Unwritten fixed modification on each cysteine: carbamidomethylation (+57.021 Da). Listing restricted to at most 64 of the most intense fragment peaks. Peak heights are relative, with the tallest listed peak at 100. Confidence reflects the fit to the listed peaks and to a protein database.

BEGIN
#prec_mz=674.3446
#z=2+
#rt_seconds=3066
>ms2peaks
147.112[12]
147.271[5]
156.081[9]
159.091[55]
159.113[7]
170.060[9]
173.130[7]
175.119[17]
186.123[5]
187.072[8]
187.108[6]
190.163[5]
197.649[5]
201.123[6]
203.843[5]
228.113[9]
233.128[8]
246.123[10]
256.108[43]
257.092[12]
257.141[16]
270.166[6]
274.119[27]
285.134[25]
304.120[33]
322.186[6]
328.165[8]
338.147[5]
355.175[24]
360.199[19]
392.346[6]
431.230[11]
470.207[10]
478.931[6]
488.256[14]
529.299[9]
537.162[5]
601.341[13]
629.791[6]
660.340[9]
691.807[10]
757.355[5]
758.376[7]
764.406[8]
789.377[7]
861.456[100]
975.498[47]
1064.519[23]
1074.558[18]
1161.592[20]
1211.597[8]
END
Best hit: WSVNPYLQGQR
Chance of being right: 0.99
Mods: none
Chemical formula: C61H90N18O17
Calculated mass: 1346.6731 Da
Precursor mass error: +1.1 ppm
Explained intensity: 59%
Cleavages seen: 9 of 10
Protein: Neuroendocrine protein 7B2 (SCG5, A0A3Q1ME41)
Observed mass: 1346.675 Da
Order not shown by the fragments: G9-Q10
Peak labels:
ion	m/z
imm. W	159.091
int(SV-CO)	159.113
y1+	175.119
int(SV)	187.108
a2+	246.123
b2-H2O+	256.108
b2+	274.119
b3-H2O+	355.175
y3+	360.199
y7++	431.230
b4-NH3+	470.207
y4+	488.256
y5+	601.341
y6+	764.406
y7+	861.456
y8+	975.498
y9+	1074.558
y10+	1161.592

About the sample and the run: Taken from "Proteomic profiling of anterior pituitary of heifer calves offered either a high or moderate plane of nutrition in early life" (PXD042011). Sample species: Bos taurus. The sample: material: anterior pituitary; time: 21 weeks of age. Digest: trypsin. Measured on Q Exactive HF (HCD).